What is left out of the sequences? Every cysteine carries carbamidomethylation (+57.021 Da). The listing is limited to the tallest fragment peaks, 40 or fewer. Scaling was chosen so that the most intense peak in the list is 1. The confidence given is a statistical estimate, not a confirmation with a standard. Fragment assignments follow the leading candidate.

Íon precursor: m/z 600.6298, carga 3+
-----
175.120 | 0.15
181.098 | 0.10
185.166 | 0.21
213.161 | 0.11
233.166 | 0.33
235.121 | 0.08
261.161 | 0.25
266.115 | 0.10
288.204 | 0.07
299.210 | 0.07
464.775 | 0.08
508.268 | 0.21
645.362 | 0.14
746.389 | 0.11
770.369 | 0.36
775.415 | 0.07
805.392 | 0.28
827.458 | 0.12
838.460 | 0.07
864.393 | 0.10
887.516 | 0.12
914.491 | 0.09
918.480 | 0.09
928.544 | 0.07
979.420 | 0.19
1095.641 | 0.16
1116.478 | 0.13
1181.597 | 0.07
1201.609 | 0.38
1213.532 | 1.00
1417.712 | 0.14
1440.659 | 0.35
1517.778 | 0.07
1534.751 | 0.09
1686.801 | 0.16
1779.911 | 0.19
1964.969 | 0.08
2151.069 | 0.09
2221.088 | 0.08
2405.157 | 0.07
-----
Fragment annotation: 175.12 y1 +R; 288.20 y2 +L; 864.39 y7; 979.42 y8 +N(deam); 1116.48 y9 +H; 1213.53 y10 +P; 1440.66 y13 +GGI; 770.37 y14(2+) +V; 1686.80 y15 +F; 261.16 b2 +IF; 918.48 b9-H2O; 233.17 a2; 235.12 int. PH
Match: IFVGGIPHN(deam)CGETELR (almost certain, 99%)
Modifications: deamidation on N9; Molecular formula: C78H122N22O25S; Explained intensity: 49%; Precursor neutral mass: 1798.868 Da

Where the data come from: The sample derives from Homo sapiens. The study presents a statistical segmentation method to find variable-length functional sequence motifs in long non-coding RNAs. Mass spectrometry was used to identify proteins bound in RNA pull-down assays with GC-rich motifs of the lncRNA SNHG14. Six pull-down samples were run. Peptides were produced with trypsin as the protease. The data come from Orbitrap Exploris 480. Where isotope peaks gave a fragment's charge, it was converted to its singly charged m/z.